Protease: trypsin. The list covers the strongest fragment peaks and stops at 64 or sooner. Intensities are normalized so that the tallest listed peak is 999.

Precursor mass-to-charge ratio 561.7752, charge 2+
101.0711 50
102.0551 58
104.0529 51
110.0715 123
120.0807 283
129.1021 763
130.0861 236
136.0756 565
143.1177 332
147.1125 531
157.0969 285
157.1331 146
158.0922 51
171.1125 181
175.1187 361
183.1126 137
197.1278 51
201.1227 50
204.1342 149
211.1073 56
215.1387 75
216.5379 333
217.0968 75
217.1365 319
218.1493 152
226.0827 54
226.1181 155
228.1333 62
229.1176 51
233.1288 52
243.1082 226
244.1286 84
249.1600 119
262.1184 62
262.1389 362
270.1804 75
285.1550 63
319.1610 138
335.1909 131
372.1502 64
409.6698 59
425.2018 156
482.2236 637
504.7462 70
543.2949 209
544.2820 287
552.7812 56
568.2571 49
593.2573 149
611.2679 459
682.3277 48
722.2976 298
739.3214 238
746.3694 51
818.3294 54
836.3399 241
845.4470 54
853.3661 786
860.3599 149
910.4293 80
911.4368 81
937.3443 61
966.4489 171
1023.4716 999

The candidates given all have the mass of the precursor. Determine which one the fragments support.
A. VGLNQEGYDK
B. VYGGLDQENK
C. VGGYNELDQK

A, i.e. VGLNQEGYDK.

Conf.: 99%
Fragment annotation: 101.0711 imm Q; 102.0551 imm E; 129.1021 a2; 130.0861 y1-17; 136.0756 imm Y; 143.1177 int. GL-28; 147.1125 y1; 157.0969 b2; 171.1125 int. GL; 228.1333 int. LN; 243.1082 int. NQ; 244.1286 y2-18; 262.1389 y2; 270.1804 b3; 285.1550 int. GLN; 372.1502 int. NQE; 425.2018 y3; 482.2236 y4; 593.2573 y5-18; 611.2679 y5; 722.2976 y6-17; 739.3214 y6; 836.3399 y7-17; 853.3661 y7; 966.4489 y8; 1023.4716 y9